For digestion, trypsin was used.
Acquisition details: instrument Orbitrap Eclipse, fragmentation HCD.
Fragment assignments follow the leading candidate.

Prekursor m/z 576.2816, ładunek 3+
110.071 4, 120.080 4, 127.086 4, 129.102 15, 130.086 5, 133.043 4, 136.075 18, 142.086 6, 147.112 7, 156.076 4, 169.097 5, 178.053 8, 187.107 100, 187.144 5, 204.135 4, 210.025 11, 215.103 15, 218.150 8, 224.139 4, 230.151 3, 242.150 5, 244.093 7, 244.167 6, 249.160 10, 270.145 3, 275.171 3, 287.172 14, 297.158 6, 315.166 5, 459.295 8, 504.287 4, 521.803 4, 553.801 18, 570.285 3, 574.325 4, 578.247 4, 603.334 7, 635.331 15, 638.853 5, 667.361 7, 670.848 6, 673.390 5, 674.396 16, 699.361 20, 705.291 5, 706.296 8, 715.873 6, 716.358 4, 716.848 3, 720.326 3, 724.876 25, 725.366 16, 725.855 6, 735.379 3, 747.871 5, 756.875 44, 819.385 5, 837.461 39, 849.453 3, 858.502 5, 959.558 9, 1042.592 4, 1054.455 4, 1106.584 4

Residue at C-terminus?
Lysine, i.e. K.

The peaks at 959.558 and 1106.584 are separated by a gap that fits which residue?
The match is methionine (M) with oxidation: gap 147.026, residue mass 147.035.

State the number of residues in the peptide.
Peptide length = 15 residues.

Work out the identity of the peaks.
a2: 187.107
y13^2: 756.875
y13-64^2: 724.876
y12^2: 699.361
imm. Y: 136.075
y9^2: 553.801
y1-18: 129.102
b2: 215.103
y10^2: 635.331
int(TK[+57.0215]): 287.172
y8: 959.558
y2: 218.150
y4: 459.295
y1: 147.112
y10-64^2: 603.334
int(DGA): 244.093
y12-64^2: 667.361
y11^2: 670.848
y13-18^2: 747.871
y7: 858.502
y11-64^2: 638.853
y6: 673.390
int(LQ): 242.150
y1-17: 130.086
y5: 574.325
y9-64^2: 521.803
b9: 1054.455
y9-64: 1042.592
y9: 1106.584
y4^2: 230.151
parent-18^3: 570.285

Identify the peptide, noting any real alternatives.
DVDGAYM[+15.9949]TK[+57.0215]VDLQAK, probability 90%

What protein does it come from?
Keratin, type II cytoskeletal 1 (KRT1, P04264, Homo sapiens), residues 290 to 304.

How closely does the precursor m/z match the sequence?
The expected m/z is 576.2821, making the error -0.8 ppm.

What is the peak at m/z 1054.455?
That's b9 at m/z 1054.455, in other words the first 9 residues (DVDGAYMTK), charge 1+.

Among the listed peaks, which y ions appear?
y1, y2, y4, y5, y6, y7, y8, y9, y10, y11, y12 and y13.